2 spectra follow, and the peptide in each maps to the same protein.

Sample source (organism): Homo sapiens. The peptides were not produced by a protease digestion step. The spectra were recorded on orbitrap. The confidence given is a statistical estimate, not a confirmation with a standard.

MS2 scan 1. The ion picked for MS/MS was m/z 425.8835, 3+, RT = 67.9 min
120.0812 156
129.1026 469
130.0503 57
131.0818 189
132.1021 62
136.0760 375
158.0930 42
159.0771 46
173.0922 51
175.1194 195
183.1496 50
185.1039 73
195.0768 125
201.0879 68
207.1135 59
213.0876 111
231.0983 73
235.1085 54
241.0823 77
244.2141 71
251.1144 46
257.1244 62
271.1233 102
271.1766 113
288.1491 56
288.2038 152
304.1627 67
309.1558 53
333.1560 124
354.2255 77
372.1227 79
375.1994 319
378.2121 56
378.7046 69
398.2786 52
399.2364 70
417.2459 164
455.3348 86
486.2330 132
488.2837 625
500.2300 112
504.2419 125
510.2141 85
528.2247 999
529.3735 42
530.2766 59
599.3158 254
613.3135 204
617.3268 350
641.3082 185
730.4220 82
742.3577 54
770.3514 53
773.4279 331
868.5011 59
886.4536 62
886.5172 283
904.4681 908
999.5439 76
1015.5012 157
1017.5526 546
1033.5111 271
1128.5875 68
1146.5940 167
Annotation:
132.1021 y(1)
288.2038 y(2)
417.2459 y(3)
488.2837 y(4)
617.3268 y(5)
886.5172 y(7)
1017.5526 y(8)
1146.5940 y(9)
271.1766 y(2)-17
399.2364 y(3)-18
599.3158 y(5)-18
868.5011 y(7)-18
999.5439 y(8)-18
1128.5875 y(9)-18
241.0823 b(2)-18
372.1227 b(3)-18
528.2247 b(4)-18
641.3082 b(5)-18
770.3514 b(6)-18
231.0983 a(2)
173.0922 int(EA-28)
201.0879 int(EA)
288.1491 int(MR)
486.2330 int(EAER)
530.2766 int(EMRL)
Rank 1: EEMRLEAERI (0.99)

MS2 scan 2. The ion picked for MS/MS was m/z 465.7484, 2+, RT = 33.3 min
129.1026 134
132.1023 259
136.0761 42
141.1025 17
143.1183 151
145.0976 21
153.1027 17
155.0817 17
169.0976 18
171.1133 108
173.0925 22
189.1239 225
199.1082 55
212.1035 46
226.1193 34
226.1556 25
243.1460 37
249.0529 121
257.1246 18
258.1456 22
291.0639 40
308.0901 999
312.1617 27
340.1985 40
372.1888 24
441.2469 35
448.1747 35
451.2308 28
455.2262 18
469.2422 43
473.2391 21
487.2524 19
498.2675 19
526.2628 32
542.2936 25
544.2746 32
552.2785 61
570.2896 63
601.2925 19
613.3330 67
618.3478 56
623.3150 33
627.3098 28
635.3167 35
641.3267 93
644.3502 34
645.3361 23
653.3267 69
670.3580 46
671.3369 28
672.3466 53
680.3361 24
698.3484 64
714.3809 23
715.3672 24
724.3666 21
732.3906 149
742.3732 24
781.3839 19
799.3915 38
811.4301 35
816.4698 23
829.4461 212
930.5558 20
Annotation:
132.1023 y(1)
189.1239 y(2)
618.3478 y(6)
732.3906 y(7)
829.4461 y(8)
199.1082 b(2)
441.2469 b(4)
570.2896 b(5)
671.3369 b(6)
742.3732 b(7)
799.3915 b(8)
714.3809 y(7)-18
715.3672 y(7)-17
811.4301 y(8)-18
552.2785 b(5)-18
653.3267 b(6)-18
724.3666 b(7)-18
781.3839 b(8)-18
171.1133 a(2)
542.2936 a(5)
340.1985 int(PNK)
372.1888 int(NKE)
469.2422 int(PNKE)
473.2391 int(NKET)
641.3267 int(PNKETA)
Rank 1: TPNKETAGL (0.99)

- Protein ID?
  Caldesmon (CALD1, Q05682).

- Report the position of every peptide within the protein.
  EEMRLEAERI (16-25), TPNKETAGL (730-738).

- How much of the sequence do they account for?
  2% (19 of 793 residues).